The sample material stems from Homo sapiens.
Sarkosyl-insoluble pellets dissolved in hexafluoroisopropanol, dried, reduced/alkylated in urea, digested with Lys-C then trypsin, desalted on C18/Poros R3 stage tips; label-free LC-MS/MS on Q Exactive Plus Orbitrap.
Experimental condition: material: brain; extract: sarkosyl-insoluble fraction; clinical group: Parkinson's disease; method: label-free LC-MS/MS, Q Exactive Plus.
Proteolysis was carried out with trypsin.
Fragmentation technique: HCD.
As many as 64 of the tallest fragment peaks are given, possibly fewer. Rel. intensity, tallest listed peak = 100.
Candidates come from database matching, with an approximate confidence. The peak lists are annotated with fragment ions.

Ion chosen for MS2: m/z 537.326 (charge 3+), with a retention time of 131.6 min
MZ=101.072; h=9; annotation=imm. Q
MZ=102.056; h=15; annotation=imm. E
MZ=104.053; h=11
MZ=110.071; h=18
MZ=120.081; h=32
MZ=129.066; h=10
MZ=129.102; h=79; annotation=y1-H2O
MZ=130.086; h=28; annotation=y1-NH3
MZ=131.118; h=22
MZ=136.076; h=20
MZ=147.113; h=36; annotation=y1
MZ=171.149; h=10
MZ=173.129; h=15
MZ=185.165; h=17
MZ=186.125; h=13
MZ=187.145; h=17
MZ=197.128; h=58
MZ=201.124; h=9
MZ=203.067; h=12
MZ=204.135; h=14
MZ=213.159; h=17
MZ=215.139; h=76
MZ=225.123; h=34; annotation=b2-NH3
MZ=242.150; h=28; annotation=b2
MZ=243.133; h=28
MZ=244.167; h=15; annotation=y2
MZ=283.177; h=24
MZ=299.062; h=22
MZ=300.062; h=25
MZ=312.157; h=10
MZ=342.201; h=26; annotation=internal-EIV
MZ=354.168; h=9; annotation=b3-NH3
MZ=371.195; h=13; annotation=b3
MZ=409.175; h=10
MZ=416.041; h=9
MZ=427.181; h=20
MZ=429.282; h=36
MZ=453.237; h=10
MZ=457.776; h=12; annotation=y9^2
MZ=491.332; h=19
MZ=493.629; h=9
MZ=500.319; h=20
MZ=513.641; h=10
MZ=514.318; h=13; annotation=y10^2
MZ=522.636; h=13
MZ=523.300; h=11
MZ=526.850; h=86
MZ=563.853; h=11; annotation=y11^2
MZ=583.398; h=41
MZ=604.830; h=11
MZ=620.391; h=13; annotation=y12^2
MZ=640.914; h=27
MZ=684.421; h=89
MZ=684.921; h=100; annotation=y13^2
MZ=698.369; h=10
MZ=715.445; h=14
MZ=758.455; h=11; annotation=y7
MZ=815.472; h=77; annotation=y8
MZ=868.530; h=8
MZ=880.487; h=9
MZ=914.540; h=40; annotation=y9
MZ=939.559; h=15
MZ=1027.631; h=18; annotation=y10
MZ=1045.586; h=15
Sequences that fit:
1) IQEIVLVGGSTRIPK 0.99
PTMs: none
Explained intensity: 38%
From protein: Heat shock-related 70 kDa protein 2 (HSPA2, P54652)
Organism: Homo sapiens
Measured neutral mass: 1608.956 Da
Order not fixed by the main ion series: I1-Q2, G9-I13